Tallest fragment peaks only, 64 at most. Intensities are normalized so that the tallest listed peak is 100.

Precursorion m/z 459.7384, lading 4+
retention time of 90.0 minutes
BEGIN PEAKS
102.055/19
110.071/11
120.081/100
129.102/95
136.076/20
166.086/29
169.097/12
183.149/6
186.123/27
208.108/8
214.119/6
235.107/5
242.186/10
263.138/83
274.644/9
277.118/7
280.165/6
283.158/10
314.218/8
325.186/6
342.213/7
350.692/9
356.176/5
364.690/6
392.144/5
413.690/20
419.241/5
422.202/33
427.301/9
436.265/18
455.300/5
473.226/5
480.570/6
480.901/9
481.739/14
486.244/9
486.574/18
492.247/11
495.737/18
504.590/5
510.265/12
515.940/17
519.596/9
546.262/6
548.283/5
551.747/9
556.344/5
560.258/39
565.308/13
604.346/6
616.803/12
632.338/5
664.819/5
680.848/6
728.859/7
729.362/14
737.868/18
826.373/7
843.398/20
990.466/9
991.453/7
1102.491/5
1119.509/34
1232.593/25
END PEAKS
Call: KGIHEYDFEIKNVPF
How sure: very strong, 99%
Precursor error: -0.5 ppm | Matched intensity: 71% | Source protein: Guanine nucleotide-binding protein subunit alpha-13 (GNA13, Q14344) | Protein positions: 204-218 | Observed mass: 1834.924 Da
Peaks accounted for:
BEGIN PEAKS
102.055/19 imm E
110.071/11 imm H
120.081/100 imm F
129.102/95 ?
136.076/20 imm Y
166.086/29 y1
169.097/12 b2-NH3
183.149/6 ?
186.123/27 b2
208.108/8 ?
214.119/6 internal-NV
235.107/5 ?
242.186/10 internal-IK
263.138/83 y2
274.644/9 b5-NH3++
277.118/7 internal-FE
280.165/6 ?
283.158/10 b5++
314.218/8 ?
325.186/6 ?
342.213/7 internal-KNV
350.692/9 ?
356.176/5 b6-NH3++
364.690/6 b6++
392.144/5 internal-DFE
413.690/20 b7-NH3++
419.241/5 b4-NH3
422.202/33 b7++
427.301/9 ?
436.265/18 b4
455.300/5 internal-IKNV
473.226/5 ?
480.570/6 ?
480.901/9 ?
481.739/14 ?
486.244/9 ?
486.574/18 ?
492.247/11 b12+++
495.737/18 b8++
504.590/5 ?
510.265/12 ?
515.940/17 ?
519.596/9 ?
546.262/6 ?
548.283/5 b5-NH3
551.747/9 b9-NH3++
556.344/5 ?
560.258/39 b9++
565.308/13 b5
604.346/6 y5
616.803/12 b10++
632.338/5 ?
664.819/5 ?
680.848/6 b11++
728.859/7 b12-H2O++
729.362/14 b12-NH3++
737.868/18 b12++
826.373/7 b7-NH3
843.398/20 b7
990.466/9 b8
991.453/7 ?
1102.491/5 b9-NH3
1119.509/34 b9
1232.593/25 b10
END PEAKS

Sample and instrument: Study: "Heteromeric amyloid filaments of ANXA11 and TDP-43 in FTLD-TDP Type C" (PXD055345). The sample was taken from Homo sapiens. The sample: material: prefrontal cortex, sarkosyl-insoluble filament extract; clinical group: FTLD-TDP type C; extract: sarkosyl-insoluble, chymotrypsin digest; fraction: 1. Digestion: chymotrypsin. Acquisition details: instrument Q Exactive Plus, fragmentation HCD.